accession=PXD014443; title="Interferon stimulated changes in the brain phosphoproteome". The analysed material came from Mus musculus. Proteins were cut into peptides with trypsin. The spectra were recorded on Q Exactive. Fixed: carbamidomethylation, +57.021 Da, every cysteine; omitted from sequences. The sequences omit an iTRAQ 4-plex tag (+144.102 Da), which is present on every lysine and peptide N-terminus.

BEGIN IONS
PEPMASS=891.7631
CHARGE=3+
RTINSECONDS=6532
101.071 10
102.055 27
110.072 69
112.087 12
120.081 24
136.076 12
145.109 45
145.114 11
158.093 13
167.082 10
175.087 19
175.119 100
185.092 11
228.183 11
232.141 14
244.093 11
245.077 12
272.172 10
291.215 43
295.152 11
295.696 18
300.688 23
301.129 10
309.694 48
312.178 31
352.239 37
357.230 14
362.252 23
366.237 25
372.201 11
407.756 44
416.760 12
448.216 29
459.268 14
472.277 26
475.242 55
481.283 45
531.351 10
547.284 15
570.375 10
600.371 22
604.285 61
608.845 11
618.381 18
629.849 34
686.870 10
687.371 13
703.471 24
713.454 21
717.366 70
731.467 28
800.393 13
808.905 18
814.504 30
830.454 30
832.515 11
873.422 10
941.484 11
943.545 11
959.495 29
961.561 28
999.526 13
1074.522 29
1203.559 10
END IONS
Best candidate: KNSITEIS[Phospho]DNEDELLEYHR
How sure: very strong
Close rivals: none close
Calculated mass: 2672.2574 Da
Intensity explained: 77%
Protein match: Pleckstrin homology-like domain family B member 1 (Phldb1, Q6PDH0)
Explained peaks: 102.055 [imm E], 110.072 [imm H], 112.087 [imm R-NH3], 136.076 [imm Y], 145.109 [cleaved tag], 158.093 [y1-NH3], 175.119 [y1], 244.093 [int. NE], 245.077 [int. ED], 295.152 [y2-NH3], 300.688 [b3-H2O 2+], 301.129 [int. YH], 309.694 [b3 2+], 312.178 [y2], 357.230 [b4-H2O 2+], 366.237 [b4 2+], 407.756 [b5-H2O 2+], 416.760 [b5 2+], 472.277 [b6-H2O 2+], 475.242 [y3], 481.283 [b6 2+], 531.351 [b2], 600.371 [b3-H2O], 604.285 [y4], 618.381 [b3], 629.849 [b9-H3PO4 2+], 686.870 [b10-H3PO4 2+], 687.371 [b10-H3PO4 2+ iso1], 703.471 [a4], 713.454 [b4-H2O], 717.366 [y5], 731.467 [b4], 808.905 [b12-H3PO4 2+], 814.504 [b5-H2O], 830.454 [y6], 832.515 [b5], 873.422 [b13-H3PO4 2+], 941.484 [y7-H2O], 943.545 [b6-H2O], 959.495 [y7], 961.561 [b6], 1074.522 [y8], 1203.559 [y9]